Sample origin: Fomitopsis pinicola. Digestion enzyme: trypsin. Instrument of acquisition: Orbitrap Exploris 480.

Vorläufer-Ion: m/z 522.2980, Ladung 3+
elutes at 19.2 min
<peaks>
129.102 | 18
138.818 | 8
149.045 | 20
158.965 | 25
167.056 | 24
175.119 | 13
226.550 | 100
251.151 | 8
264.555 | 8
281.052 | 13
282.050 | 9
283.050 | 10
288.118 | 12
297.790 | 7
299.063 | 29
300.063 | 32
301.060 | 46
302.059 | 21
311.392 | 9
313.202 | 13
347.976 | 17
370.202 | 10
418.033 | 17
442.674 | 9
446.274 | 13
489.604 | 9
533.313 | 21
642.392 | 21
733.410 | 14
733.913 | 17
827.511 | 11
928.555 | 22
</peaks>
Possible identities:
1. VSEALHTGKPVIASR 0.99
Mods: none
Calculated monoisotopic mass: 1563.8733 Da
Precursor mass error: -0.7 ppm
Matched intensity: 22%
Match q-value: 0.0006
Observed mass: 1563.872 Da
Peaks accounted for: {"y9+": 928.555, "y6+": 642.392, "y10++": 533.313, "y14++ M+1": 733.913, "y14++": 733.410, "y1+": 175.119, "y4+": 446.274, "y8+": 827.511}